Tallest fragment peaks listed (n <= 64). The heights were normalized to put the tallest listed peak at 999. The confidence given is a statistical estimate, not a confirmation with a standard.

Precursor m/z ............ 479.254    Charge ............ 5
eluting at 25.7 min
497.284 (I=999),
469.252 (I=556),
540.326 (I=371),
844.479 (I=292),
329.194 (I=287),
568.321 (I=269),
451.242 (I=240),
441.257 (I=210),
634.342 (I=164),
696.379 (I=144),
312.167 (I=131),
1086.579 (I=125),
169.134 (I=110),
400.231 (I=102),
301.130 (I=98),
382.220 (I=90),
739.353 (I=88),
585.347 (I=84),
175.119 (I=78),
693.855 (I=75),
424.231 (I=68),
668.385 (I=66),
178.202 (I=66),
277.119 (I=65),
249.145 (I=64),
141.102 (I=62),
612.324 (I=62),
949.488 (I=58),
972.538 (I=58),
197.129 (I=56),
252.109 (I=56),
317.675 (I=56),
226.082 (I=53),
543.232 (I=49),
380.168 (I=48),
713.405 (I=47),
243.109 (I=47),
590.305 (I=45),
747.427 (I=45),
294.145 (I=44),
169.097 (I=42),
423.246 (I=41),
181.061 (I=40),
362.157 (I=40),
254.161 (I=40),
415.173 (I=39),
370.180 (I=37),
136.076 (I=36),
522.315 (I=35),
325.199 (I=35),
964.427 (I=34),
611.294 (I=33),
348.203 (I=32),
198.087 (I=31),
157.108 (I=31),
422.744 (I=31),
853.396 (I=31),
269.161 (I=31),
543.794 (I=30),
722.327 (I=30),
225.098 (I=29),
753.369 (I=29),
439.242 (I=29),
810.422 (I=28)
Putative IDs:
#1 RPAGSVQNPVYHNQPLHPAPGR | 0.99
Mods: none; Formula: C105H162N36O29; Calculated monoisotopic mass: 2391.2308 Da; Bonds covered: 18 of 21; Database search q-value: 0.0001; Protein's organism: Mus musculus; Measured neutral mass: 2391.234 Da
Identified fragments: imm Y = 136.076, int(PA-CO) = 141.102, y(1)-H2O = 157.108, int(PA) = 169.097, int(PV-CO) = 169.134, y(1) = 175.119, int(PV) = 197.129, int(QN) = 243.109, y(5) 2+ = 249.145, int(HN) = 252.109, b(2) = 254.161, int(YH) = 301.130, y(3)-NH3 = 312.167, y(6) 2+ = 317.675, b(3) = 325.199, y(3) = 329.194, int(PLH) = 348.203, int(HNQ) = 380.168, b(4) = 382.220, y(4) = 400.231, int(YHN) = 415.173, y(8) 2+ = 422.744, a(5) = 441.257, b(5)-H2O = 451.242, b(5) = 469.252, y(5) = 497.284, a(6) = 540.326, int(YHNQ) = 543.232, y(10) 2+ = 543.794, b(6) = 568.321, int(PVYHN) = 611.294, y(11) 2+ = 612.324, y(6) = 634.342, a(7) = 668.385, y(12) 2+ = 693.855, b(7) = 696.379, int(PVYHNQ) = 739.353, y(7) = 747.427, b(8) = 810.422, y(8) = 844.479, y(9) = 972.538, y(10) = 1086.579

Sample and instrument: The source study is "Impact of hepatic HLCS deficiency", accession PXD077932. The sample was taken from Mus musculus. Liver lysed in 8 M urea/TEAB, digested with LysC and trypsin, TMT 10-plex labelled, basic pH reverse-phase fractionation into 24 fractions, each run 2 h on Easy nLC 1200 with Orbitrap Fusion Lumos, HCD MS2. Sample conditions: run type: fraction series; material: liver; genotype: Hlcs floxed; time: 24 h fasted; tmt mix: eGFP-injected control and iCre-injected Hlcs liver knockout; fraction: 5. Cleavage enzyme: trypsin. Instrument: Orbitrap Fusion Lumos (fragmentation by HCD).